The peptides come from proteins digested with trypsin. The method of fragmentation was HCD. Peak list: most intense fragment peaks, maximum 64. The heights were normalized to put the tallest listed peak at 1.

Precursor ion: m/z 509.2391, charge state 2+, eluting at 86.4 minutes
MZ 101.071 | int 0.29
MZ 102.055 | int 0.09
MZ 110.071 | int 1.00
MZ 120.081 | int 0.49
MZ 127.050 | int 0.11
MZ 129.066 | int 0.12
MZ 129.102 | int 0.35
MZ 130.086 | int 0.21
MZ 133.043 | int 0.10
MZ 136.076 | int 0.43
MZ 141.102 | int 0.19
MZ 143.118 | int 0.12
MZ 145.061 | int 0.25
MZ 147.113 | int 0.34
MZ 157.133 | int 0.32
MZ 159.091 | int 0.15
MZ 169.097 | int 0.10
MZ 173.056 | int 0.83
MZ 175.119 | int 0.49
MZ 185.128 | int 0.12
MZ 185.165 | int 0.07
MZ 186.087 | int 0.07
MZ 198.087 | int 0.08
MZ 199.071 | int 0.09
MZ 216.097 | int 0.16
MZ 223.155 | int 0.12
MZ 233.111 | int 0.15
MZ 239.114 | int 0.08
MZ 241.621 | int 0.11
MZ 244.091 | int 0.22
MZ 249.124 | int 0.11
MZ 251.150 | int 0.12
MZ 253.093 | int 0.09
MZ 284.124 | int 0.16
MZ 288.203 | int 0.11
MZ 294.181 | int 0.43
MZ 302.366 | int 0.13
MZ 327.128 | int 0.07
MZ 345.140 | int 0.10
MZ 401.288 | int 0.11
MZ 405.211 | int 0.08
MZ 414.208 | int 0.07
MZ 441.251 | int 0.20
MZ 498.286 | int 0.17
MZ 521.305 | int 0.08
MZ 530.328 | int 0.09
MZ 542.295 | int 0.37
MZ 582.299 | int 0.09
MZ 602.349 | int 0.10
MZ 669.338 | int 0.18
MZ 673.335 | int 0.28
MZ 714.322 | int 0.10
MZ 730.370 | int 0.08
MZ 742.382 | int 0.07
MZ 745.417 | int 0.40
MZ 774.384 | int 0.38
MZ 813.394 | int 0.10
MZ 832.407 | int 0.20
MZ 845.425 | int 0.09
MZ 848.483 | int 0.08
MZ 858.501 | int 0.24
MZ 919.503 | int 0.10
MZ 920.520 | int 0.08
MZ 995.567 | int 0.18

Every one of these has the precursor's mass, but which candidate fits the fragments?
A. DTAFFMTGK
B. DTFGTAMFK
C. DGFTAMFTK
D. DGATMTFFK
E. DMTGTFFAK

(D)

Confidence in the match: 99%
Peak assignments:
173.056 → b2
120.081 → imm F
294.181 → y2
774.384 → y6
542.295 → y4
129.102 → y1-H2O
147.113 → y1
673.335 → y5
145.061 → a2
244.091 → b3
130.086 → y1-NH3
441.251 → y3
216.097 → a3
345.140 → b4
845.425 → y7
327.128 → b4-H2O
414.208 → y7-H2O(2+)